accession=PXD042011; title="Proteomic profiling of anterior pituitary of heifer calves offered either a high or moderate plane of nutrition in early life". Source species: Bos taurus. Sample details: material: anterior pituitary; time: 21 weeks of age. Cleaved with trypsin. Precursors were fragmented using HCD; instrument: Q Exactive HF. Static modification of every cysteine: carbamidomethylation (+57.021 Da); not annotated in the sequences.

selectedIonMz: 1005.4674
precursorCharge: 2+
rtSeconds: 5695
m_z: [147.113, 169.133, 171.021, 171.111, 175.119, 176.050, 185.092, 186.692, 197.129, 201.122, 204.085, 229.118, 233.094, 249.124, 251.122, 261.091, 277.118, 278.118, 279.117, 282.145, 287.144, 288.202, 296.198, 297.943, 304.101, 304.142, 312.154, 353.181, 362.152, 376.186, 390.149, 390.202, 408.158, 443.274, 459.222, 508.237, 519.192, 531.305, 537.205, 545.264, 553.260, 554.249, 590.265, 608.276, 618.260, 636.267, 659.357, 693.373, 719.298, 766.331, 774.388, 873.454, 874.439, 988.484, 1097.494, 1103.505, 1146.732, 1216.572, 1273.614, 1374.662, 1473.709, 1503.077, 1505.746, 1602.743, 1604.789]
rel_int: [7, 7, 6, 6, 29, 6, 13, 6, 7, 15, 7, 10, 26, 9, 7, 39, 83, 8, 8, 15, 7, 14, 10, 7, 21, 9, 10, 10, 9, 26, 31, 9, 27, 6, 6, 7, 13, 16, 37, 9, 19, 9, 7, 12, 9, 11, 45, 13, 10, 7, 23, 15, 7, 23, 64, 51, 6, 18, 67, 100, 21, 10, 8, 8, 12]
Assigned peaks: 1374.662 is y12 | 277.118 is internal FE | 1273.614 is y11 | 1103.505 is y9 | 659.357 is y5 | 261.091 is b2 | 537.205 is b4 | 390.149 is b3-H2O | 175.119 is y1 | 408.158 is b3 | 233.094 is a2 | 376.186 is internal FEV | 988.484 is y8 | 774.388 is y6 | 1473.709 is y13 | 531.305 is y4 | 201.122 is internal VT | 873.454 is y7 | 288.202 is y2 | 519.192 is b4-H2O | 608.276 is a5 | 636.267 is b5 | 229.118 is internal EV | 719.298 is b6-H2O | 249.124 is internal FE-CO | 618.260 is b5-H2O | 279.117 is internal MF | 251.122 is internal MF-CO | 171.111 is internal GL
Assignment: EMFEVTGLDDVDQGWLR
Estimated confidence: almost certain, 99%
Mass error: +0.1 ppm | Matched intensity: 67% | Bonds covered: 13 of 16 | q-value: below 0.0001 | Protein: Chitinase domain-containing protein 1 (CHID1, Q5EAB4) | Protein positions: 119-135 | Organism: Bos taurus